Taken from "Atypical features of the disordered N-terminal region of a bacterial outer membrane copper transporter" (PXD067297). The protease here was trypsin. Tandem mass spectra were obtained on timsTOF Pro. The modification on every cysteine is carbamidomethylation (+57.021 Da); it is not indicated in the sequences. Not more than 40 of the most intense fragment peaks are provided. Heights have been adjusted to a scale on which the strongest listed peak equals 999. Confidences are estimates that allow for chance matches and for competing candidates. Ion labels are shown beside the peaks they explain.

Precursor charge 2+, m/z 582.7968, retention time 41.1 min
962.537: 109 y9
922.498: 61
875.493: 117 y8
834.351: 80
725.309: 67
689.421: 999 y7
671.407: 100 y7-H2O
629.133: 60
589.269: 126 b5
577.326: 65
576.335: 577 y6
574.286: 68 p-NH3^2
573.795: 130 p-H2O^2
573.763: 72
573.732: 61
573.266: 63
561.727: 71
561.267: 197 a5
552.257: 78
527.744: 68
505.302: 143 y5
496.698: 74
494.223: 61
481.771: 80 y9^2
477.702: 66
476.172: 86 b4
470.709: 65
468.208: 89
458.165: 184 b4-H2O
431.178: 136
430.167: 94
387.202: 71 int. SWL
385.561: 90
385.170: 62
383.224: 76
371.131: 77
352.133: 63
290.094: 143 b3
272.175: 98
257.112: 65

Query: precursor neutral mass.
1163.579 Da, which is the difference m/z − 1.00728 multiplied by 2.

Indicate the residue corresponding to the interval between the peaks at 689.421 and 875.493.
The spacing comes out at 186.072. That corresponds to tryptophan (W), residue mass 186.079.

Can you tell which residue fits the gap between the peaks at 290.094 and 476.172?
It works out to 186.078, which fits tryptophan (W) (residue mass 186.079).

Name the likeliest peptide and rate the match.
* SDSWLATLSGK 99%

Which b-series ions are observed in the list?
b3, b4 and b5.